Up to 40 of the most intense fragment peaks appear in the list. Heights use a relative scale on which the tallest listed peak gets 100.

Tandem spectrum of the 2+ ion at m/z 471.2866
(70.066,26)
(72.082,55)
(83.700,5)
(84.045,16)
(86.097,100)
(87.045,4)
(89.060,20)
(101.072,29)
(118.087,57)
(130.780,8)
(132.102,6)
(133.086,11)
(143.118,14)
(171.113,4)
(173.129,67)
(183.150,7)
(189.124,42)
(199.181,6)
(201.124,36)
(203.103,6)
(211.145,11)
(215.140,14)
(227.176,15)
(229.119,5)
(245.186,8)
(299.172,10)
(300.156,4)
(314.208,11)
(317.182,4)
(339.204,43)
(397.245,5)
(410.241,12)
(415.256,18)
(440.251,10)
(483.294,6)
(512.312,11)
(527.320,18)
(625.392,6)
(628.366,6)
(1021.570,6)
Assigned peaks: {"y1": 118.087, "y2": 189.124, "y3": 317.182, "y5": 527.320, "y6": 628.366, "b2": 201.124, "b3": 314.208, "b4": 415.256, "b5": 512.312, "b6": 625.392, "y2-H2O": 171.113, "y3-H2O": 299.172, "y3-NH3": 300.156, "b4-H2O": 397.245, "a2": 173.129, "PL-CO internal": 183.150, "LI-CO internal": 199.181, "PL internal": 211.145, "IT internal": 215.140, "LI internal": 227.176, "PLQ internal": 339.204, "PLQA internal": 410.241, "TPLQ internal": 440.251, "imm. P": 70.066, "imm. V": 72.082, "imm. Q-NH3": 84.045, "imm. L/I": 86.097, "imm. Q": 101.072}
Putative IDs:
* SLITPLQAV | near certain, 99%
Modifications: none; Elemental formula: C43H76N10O13; Calculated monoisotopic mass: 940.5593 Da; Mass error: -0.7 ppm; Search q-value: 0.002; Measured neutral mass: 940.559 Da; Order not shown by the fragments: S1-L2

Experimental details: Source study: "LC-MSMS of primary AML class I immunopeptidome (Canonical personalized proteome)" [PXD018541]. The analysed material came from Homo sapiens. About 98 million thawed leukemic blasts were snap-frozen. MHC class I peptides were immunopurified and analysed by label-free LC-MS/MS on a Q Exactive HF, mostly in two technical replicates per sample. Conditions of this sample: material: leukemic blasts; clinical group: acute myeloid leukemia; extract: MHC class I peptides. No enzymatic digestion preceded the measurement of these peptides. Which instrument? Q Exactive HF.